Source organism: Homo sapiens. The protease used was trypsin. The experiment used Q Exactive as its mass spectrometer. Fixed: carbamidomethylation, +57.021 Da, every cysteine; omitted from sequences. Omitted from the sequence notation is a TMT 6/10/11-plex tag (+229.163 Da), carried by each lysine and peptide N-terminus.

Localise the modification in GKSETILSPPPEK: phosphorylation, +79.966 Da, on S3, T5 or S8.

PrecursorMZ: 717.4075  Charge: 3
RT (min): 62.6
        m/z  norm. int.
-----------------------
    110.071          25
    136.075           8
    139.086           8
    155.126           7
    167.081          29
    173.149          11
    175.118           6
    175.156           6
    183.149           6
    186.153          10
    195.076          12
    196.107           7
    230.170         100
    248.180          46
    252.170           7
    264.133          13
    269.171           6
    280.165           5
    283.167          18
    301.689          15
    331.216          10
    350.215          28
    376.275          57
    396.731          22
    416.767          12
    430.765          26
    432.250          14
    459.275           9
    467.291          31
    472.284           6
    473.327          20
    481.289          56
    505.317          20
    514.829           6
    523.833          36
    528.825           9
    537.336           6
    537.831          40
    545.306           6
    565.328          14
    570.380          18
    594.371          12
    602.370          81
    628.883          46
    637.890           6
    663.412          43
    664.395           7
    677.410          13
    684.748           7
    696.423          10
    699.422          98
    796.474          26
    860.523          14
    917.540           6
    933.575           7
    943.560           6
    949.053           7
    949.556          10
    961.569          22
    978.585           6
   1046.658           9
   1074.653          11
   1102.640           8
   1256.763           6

S8 accounts for b5^2+ at 481.289, b6^2+ at 537.831 and b5 at 961.569, which T5 cannot do. b4^2+ at 430.765, b5^2+ at 481.289 and b6^2+ at 537.831 will fit S8 but will not fit S3. The answer is S8, corresponding to GKSETILS[Phospho]PPPEK.

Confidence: firm, 99%
Fragment annotation: intact tag (230.170) | y3^2+ (301.689) | y4^2+ (350.215) | y1 (376.275) | b4^2+ (430.765) | b5-H2O^2+ (472.284) | b5^2+ (481.289) | y2 (505.317) | b6-H2O^2+ (528.825) | b6^2+ (537.831) | b7^2+ (594.371) | y3 (602.370) | b8-H3PO4^2+ (628.883) | b9-H3PO4^2+ (677.410) | p-H3PO4^3+ (684.748) | y4 (699.422) | y5 (796.474) | b4 (860.523) | a5 (933.575) | b5-H2O (943.560) | b5 (961.569) | y7-H3PO4 (978.585) | a6 (1046.658) | b6 (1074.653) | b8-H3PO4 (1256.763)